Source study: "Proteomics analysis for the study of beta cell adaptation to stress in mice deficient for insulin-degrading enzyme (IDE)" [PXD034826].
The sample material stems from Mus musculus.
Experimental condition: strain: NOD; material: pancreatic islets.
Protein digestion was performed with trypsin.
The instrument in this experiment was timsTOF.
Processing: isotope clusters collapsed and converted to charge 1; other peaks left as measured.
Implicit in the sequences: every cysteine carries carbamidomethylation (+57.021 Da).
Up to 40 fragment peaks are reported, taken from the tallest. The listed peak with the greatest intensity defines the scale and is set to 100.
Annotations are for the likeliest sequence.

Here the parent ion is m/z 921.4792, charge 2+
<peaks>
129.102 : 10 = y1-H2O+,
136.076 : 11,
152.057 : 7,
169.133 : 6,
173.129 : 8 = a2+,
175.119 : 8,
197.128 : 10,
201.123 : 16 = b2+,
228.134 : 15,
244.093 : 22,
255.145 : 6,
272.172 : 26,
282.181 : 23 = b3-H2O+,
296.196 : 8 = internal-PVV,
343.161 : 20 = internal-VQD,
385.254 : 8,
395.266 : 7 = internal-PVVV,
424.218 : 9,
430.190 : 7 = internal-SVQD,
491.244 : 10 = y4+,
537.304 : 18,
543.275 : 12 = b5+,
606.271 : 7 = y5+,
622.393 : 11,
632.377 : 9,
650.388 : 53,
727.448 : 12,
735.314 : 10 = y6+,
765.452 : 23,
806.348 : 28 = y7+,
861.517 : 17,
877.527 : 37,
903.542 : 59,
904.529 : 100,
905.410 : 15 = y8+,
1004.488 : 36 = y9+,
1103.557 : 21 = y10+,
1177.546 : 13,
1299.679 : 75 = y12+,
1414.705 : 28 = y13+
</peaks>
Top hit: LSVQDPVVVVAEDSQEK [0.99]
Mods: none
Chemical formula: C79H132N20O30
Precursor error: +1.1 ppm
Share of listed intensity explained: 42%
Bond coverage: 10 of 16
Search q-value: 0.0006
Source protein: Solute carrier family 38 member 10 (Slc38a10, Q5I012)
Measured neutral mass: 1840.944 Da
Residues whose order the peaks leave open: L1-S2, V3-Q4, P6-V7, S14-K17